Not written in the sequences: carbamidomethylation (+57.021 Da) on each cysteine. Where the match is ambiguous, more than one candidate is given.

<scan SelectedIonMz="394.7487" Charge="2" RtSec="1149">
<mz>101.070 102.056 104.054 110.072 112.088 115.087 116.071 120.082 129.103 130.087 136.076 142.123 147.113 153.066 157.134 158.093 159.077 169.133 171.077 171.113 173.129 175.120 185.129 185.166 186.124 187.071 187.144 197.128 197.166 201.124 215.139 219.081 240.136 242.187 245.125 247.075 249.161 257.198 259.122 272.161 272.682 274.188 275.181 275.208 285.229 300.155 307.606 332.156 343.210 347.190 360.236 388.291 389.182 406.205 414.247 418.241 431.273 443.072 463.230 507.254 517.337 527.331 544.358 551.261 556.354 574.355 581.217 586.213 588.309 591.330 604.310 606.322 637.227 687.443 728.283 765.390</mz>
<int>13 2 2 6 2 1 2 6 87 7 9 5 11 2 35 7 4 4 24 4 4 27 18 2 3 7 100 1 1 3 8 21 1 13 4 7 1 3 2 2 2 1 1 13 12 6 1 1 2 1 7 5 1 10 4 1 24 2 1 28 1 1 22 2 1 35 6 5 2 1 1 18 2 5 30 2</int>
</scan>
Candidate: TLGELKK (prob. 0.99)
Monoisotopic mass: 787.4804 Da
Precursor mass error: +3.2 ppm
Intensity explained: 40%
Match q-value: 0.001
Source protein: TRAP transporter solute receptor, DctP family (HMPREF9195_02134, A0AA87NP55)
Residues: 163-169
Observed mass: 787.483 Da
Stretches of unproven order: none
Peak identities: y1 147.11 | y2 275.21 | y3 388.29 | y4 517.34 | y5 574.36 | y6 687.44 | b2 215.14 | b3 272.16 | y1-H2O 129.10 | y1-NH3 130.09 | y2-H2O 257.20 | b2-H2O 197.13 | a2 187.14 | internal LGE 300.16 | Imm-E 102.06

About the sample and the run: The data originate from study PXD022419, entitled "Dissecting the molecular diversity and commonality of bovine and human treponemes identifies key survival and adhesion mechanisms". Sample conditions: organism: Treponema sp. T19; material: cell pellet. Digestion of the proteins employed trypsin. MS instrument: Q Exactive.